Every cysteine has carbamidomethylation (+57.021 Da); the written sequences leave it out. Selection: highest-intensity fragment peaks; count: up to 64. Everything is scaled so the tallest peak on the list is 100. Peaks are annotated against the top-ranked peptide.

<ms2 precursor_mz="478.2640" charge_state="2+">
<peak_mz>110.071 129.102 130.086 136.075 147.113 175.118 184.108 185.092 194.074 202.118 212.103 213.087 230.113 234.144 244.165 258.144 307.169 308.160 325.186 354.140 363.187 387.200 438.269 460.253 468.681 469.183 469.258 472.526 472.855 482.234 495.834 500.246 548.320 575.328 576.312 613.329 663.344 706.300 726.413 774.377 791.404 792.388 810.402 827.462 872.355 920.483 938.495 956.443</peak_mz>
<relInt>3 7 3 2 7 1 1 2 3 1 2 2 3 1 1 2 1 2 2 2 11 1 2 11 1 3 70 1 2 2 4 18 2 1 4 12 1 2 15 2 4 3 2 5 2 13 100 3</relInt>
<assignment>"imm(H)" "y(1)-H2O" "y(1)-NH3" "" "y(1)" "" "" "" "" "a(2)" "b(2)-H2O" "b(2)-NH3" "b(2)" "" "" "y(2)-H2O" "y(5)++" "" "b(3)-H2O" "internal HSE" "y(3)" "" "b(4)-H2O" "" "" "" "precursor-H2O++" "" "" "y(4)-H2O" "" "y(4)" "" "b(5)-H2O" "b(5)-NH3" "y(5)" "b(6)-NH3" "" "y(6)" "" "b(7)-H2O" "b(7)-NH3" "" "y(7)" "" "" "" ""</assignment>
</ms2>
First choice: QTLLHSEK 0.99
Formula: C41H70N12O14; Mass error: +0.0 ppm; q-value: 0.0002; Measured neutral mass: 954.513 Da

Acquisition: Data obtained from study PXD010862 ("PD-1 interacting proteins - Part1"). Biological source: Mus musculus. Conditions of this sample: material: CD4+ effector T cells; extract: Strep-Tactin affinity purification of PD-1 complexes. The protease here was trypsin. MS instrument: Orbitrap Fusion Lumos. The software merged each recognised isotope cluster into one peak at charge 1.